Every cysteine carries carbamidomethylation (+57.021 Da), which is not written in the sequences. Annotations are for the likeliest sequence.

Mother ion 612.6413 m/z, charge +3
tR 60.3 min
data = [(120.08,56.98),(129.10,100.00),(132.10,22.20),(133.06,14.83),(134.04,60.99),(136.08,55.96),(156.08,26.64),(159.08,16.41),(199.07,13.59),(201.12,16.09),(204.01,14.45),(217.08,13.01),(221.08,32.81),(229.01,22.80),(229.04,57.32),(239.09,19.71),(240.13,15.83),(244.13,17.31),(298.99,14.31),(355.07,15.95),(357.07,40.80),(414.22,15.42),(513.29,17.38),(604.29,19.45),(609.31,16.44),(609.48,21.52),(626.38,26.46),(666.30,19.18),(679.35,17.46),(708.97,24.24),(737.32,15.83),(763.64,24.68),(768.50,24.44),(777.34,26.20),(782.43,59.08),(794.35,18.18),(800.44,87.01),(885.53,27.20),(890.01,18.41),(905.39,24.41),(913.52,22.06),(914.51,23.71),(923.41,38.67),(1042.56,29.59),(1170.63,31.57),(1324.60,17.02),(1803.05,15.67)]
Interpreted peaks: 134.04 [y1], 221.08 [y2], 666.30 [y6], 794.35 [y7], 923.41 [y8], 414.22 [b3], 513.29 [b4], 626.38 [b5], 800.44 [b7], 913.52 [b8], 1042.56 [b9], 1170.63 [b10], 777.34 [y7-NH3], 905.39 [y8-H2O], 782.43 [b7-H2O], 885.53 [a8]
Possible sequences:
#1 AWRVISSIEQKTDTSD (99%)
Modified residues: none | Chemical formula: C78H126N22O29 | Cleavages seen: 9 of 15 | Neutral mass: 1834.902 Da | Peptide ends: one end was not made by the enzyme

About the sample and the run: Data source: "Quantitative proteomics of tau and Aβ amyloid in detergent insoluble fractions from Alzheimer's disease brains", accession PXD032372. Sample organism: Homo sapiens. Sample details: material: frontal cortex; clinical group: Alzheimer's disease. Digestion protease: Lys-N. Instrument: Orbitrap Eclipse; fragmentation: HCD.